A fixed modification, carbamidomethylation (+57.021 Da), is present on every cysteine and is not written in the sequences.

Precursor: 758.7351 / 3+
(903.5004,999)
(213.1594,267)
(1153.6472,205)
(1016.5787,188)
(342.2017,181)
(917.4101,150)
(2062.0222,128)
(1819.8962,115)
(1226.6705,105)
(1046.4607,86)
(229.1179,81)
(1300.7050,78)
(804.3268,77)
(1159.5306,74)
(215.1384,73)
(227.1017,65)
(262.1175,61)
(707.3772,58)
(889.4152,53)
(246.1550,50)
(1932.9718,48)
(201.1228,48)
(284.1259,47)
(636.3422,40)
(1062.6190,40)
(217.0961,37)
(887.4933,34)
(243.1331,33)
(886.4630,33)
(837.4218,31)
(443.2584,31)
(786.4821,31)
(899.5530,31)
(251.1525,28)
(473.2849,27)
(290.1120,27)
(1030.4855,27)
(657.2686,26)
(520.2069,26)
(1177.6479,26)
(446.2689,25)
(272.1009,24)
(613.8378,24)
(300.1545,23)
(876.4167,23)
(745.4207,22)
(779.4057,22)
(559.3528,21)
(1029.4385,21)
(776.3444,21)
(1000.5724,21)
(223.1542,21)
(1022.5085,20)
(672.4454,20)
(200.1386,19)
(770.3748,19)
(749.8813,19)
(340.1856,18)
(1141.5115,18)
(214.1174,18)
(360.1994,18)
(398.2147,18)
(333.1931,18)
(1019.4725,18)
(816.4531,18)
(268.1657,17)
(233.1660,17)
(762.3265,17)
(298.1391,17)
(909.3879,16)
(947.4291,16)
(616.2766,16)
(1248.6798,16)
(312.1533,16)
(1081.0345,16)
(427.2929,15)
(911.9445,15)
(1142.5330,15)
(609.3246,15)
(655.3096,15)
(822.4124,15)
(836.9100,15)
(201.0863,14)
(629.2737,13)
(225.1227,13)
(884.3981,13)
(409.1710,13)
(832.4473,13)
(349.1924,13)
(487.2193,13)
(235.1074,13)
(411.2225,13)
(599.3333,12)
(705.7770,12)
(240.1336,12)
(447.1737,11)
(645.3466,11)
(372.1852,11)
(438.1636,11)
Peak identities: 246.1550 y2+ +AR, 360.1994 y3+ +N, 473.2849 y4+ +I, 636.3422 y5+ +Y, 707.3772 y6+ +A, 903.5004 y8+ +PV, 1016.5787 y9+ +I, 1153.6472 y10+ +H, 1300.7050 y11+ +F, 779.4057 y13++ +EQ, 836.9100 y14++ +D, 1819.8962 y15+ +F, 1932.9718 y16+ +I, 2062.0222 y17+ +E, 1081.0345 y18++ +V, 213.1594 b2+ +LV, 342.2017 b3+ +E, 886.4630 y8-NH3+, 1022.5085 y17-H2O++, 201.1228 int(VE-CO), 215.1384 int(EI-CO), 225.1227 int(EI-H2O), 229.1179 int(VE), 235.1074 int(AY), 243.1331 int(EI), 268.1657 int(PVA), 398.2147 int(FHI)
Likeliest peptide: LVEIFDEQFHIPVAYINAR
Confidence: almost certain, 99%
Close rivals: -
Mods: none; Elemental formula: C107H160N26O29; Monoisotopic mass: 2273.1845 Da; Error: -0.4 ppm; Protein match: GMP synthase [glutamine-hydrolyzing] (guaA, B1XLR5); Position in protein: 282-300

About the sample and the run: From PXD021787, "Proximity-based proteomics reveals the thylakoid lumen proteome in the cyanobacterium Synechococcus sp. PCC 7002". The study covers Synechococcus sp. and Picosynechococcus sp. PCC 7002. Recorded for this sample: strain: PCC 7002; material: cells; medium: A+ medium, 37 °C, continuous light; treatment: biotin-phenol 2.5 mM 30 min then H2O2 10 mM 1 min (APEX2 labelling); extract: streptavidin enrichment of biotinylated proteins, on-bead trypsin digest. Enzyme: trypsin. MS/MS acquired on Q Exactive HF-X. Where isotope peaks gave a fragment's charge, it was converted to its singly charged m/z.